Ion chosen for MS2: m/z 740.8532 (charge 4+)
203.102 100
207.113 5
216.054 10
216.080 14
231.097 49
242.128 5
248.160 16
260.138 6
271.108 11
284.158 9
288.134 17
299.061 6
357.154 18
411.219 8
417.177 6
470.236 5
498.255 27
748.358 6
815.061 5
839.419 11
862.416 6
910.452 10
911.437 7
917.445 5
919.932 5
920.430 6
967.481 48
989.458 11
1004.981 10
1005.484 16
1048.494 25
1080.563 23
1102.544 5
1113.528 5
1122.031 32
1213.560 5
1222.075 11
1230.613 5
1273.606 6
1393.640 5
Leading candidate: no peptide assigned
Neutral mass: 2959.384 Da

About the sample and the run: Sample: Streptococcus mutans serotype C. Sample conditions: material: cytoplasmic membrane; medium: Terleckyj defined medium; genotype: srtA deletion. Peptides were generated by digestion with trypsin. Data were collected on Q Exactive HF.